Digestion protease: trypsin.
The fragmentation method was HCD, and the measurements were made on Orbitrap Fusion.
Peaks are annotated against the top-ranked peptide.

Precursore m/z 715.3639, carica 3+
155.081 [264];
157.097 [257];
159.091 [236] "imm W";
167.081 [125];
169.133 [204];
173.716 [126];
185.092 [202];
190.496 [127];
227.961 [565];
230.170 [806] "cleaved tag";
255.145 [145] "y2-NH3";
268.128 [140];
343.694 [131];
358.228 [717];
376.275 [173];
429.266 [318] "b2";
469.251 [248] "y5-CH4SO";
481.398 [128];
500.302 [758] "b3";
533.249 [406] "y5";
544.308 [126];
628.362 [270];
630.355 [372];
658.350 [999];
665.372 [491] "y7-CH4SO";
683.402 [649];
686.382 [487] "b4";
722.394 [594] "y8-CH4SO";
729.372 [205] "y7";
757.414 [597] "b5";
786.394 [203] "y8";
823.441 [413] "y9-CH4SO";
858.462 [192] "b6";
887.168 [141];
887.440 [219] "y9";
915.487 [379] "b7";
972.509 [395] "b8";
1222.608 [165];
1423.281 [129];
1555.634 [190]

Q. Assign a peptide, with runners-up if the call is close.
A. [+229.1629]-AQAWATGGPSTTGPVGGM[+15.9949]PR
Conf.: secure

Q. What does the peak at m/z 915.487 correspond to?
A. The annotation at m/z 915.487 is b7, which stands for the first 7 residues (AQAWATG), charge 1+.

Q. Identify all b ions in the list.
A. b2, b3, b4, b5, b6, b7 and b8.

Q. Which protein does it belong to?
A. Heterogeneous nuclear ribonucleoprotein 27C (Hrb27C, P48809), residues 339 to 358 (other genes whose proteins hold it: 1).

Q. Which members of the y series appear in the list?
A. y5, y7, y8 and y9.